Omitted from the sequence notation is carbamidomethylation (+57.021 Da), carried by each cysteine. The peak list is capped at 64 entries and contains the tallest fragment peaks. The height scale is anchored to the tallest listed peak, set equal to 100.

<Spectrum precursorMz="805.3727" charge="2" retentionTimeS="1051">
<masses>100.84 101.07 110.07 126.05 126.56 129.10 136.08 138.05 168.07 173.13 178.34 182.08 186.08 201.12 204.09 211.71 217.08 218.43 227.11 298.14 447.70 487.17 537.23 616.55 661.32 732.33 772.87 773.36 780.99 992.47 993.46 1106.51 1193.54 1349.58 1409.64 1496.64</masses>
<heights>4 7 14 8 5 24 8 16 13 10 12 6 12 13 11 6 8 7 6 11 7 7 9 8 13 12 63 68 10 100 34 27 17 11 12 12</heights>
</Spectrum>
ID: LSDTSNPAYREDIE (99%)
PTMs: none
Elemental formula: C67H104N18O28
Monoisotopic mass: 1608.7267 Da
Intensity explained: 40%
Backbone bonds with an ion: 7 of 13
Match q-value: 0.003
Protein match: Sperm equatorial segment protein 1 (SPESP1, Q6UW49)
Organism: Homo sapiens
Neutral mass: 1608.731 Da
Fragment matches: 136.08 [imm Y] | 173.13 [a2] | 201.12 [b2] | 298.14 [b3-H2O] | 661.32 [y5] | 732.33 [internal PAYRED] | 992.47 [y8] | 1106.51 [y9] | 1193.54 [y10] | 1349.58 [b12] | 1409.64 [y12] | 1496.64 [y13]

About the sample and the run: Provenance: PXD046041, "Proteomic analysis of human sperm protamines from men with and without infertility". This one is from Homo sapiens. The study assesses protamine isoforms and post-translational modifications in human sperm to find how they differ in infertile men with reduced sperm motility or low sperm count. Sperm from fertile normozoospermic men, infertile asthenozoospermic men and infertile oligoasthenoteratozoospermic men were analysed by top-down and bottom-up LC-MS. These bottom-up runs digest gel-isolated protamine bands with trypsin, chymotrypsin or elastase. The digesting enzyme was chymotrypsin. Source instrument: Orbitrap Fusion Lumos.